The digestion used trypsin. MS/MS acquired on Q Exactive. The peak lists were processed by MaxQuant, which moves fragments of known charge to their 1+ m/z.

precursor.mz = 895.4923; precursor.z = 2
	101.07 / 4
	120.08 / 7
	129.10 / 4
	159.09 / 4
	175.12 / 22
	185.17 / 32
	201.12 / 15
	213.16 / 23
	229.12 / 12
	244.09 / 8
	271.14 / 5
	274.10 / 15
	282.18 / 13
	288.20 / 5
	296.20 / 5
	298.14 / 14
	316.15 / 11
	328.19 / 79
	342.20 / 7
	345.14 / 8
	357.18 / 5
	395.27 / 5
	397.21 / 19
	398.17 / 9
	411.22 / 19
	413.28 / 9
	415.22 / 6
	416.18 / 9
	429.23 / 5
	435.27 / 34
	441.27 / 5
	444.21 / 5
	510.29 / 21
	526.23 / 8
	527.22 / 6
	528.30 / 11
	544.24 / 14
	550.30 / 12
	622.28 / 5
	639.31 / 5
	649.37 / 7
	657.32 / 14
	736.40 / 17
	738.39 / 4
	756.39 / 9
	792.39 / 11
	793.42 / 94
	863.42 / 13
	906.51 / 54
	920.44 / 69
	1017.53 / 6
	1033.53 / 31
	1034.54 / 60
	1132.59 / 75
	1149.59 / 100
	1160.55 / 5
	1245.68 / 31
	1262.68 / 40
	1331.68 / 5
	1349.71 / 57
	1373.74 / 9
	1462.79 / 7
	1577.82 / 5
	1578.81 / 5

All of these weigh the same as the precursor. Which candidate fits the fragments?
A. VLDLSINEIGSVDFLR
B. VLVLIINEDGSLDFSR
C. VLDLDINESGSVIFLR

Option A: VLDLSINEIGSVDFLR. Compare the matched b and y ions: 17 for A, 3 for B and 9 for C.

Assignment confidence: very strong, 99%
Peak identities: y1 at 175.12, y2 at 288.20, y3 at 435.27, y4 at 550.30, y5 at 649.37, y6 at 736.40, y7 at 793.42, y8 at 906.51, y10 at 1149.59, y11 at 1262.68, y12 at 1349.71, y13 at 1462.79, y14 at 1577.82, b2 at 213.16, b3 at 328.19, b4 at 441.27, b5 at 528.30, y9-H2O at 1017.53, b5-H2O at 510.29, a2 at 185.17, a4 at 413.28, int(LS) at 201.12, int(LD) at 229.12, int(NE) at 244.09, int(DLS-H2O) at 298.14, int(DLS) at 316.15, int(LDL) at 342.20, int(INE) at 357.18, int(LDLS) at 429.23, int(SINE) at 444.21, F immonium at 120.08, y14 M+1 at 1578.81